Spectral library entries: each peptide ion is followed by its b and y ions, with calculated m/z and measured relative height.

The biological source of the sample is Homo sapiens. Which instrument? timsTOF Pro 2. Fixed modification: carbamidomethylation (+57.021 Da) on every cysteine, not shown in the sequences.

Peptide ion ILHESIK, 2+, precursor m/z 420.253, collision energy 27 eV
Mz 260.197 Int 58 <y2>
Mz 347.229 Int 22 <y3>
Mz 364.234 Int 55 <b3>
Mz 476.271 Int 78 <y4>
Mz 580.309 Int 35 <b5>
Mz 613.330 Int 100 <y5>
Mz 693.393 Int 13 <b6>
Mz 726.414 Int 41 <y6>

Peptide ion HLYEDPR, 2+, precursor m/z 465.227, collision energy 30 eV
Mz 251.150 Int 48 <b2>
Mz 272.172 Int 100 <y2>
Mz 387.199 Int 27 <y3>
Mz 414.214 Int 58 <b3>
Mz 516.241 Int 5 <y4>
Mz 543.256 Int 14 <b4>
Mz 658.283 Int 39 <b5>
Mz 679.305 Int 27 <y5>
Mz 792.389 Int 40 <y6>

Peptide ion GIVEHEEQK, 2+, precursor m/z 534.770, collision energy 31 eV
Mz 270.181 Int 19 <b3>
Mz 275.171 Int 9 <y2>
Mz 399.224 Int 16 <b4>
Mz 404.214 Int 6 <y3>
Mz 533.257 Int 38 <y4>
Mz 536.283 Int 16 <b5>
Mz 665.325 Int 8 <b6>
Mz 670.315 Int 100 <y5>
Mz 794.368 Int 3 <b7>
Mz 799.358 Int 33 <y6>
Mz 898.427 Int 32 <y7>
Mz 922.427 Int 3 <b8>

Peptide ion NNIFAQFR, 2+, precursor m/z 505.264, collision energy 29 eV
Mz 229.093 Int 39 <b2>
Mz 342.177 Int 24 <b3>
Mz 450.246 Int 67 <y3>
Mz 521.283 Int 100 <y4>
Mz 668.352 Int 96 <y5>
Mz 781.436 Int 59 <y6>

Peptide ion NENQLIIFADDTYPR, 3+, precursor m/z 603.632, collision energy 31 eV
Mz 272.172 Int 59 <y2>
Mz 358.136 Int 65 <b3>
Mz 435.235 Int 91 <y3>
Mz 486.194 Int 87 <b4>
Mz 536.283 Int 100 <y4>
Mz 599.278 Int 52 <b5>
Mz 651.310 Int 100 <y5>
Mz 712.362 Int 52 <b6>
Mz 766.337 Int 98 <y6>
Mz 837.374 Int 78 <y7>
Mz 984.442 Int 48 <y8>

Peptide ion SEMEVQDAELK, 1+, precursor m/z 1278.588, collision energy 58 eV
Mz 260.197 Int 47 <y2>
Mz 348.122 Int 30 <b3>
Mz 389.239 Int 61 <y3>
Mz 460.277 Int 73 <y4>
Mz 477.165 Int 100 <b4>
Mz 575.304 Int 89 <y5>
Mz 576.233 Int 97 <b5>
Mz 703.362 Int 40 <y6>
Mz 704.292 Int 40 <b6>
Mz 802.430 Int 29 <y7>
Mz 819.319 Int 73 <b7>
Mz 890.356 Int 93 <b8>
Mz 931.473 Int 39 <y8>
Mz 1019.399 Int 79 <b9>
Mz 1062.514 Int 37 <y9>
Mz 1132.483 Int 39 <b10>

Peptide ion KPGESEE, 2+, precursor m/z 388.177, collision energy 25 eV
Mz 226.155 Int 72 <b2>
Mz 364.135 Int 43 <y3>
Mz 412.219 Int 67 <b4>
Mz 499.251 Int 100 <b5>
Mz 628.294 Int 77 <b6>
Mz 647.252 Int 9 <y6>